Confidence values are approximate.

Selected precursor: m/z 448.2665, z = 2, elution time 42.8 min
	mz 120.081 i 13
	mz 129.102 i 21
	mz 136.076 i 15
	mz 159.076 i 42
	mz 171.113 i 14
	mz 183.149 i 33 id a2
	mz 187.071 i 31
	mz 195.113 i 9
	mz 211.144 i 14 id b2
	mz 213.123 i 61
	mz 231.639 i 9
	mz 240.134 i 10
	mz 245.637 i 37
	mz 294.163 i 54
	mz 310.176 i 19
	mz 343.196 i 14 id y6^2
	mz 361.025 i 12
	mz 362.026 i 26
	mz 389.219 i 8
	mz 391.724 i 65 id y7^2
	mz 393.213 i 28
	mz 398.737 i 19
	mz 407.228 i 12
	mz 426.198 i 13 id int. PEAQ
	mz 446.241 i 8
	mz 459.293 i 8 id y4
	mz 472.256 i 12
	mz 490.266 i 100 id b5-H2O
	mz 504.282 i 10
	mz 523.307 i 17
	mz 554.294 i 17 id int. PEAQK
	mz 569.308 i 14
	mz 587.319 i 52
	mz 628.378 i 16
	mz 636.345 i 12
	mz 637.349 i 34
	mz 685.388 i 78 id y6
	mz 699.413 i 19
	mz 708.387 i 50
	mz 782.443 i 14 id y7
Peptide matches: {"LPPEAQKI": "high"}
Calculated mass: 894.5175 Da
Precursor error: +1.1 ppm
Bonds covered: 3 of 7
Precursor neutral mass: 894.518 Da
Order not fixed by the main ion series: P3-E4, A5-I8

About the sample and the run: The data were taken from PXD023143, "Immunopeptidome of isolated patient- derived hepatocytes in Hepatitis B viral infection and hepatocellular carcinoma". The sample comes from Homo sapiens. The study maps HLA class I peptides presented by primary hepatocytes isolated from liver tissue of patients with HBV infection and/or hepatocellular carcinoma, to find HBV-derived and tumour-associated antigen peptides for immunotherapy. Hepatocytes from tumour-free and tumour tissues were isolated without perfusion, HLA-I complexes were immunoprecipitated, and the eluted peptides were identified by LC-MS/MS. No protease digestion was performed before the peptides were measured. Measured on Orbitrap Fusion Lumos (HCD).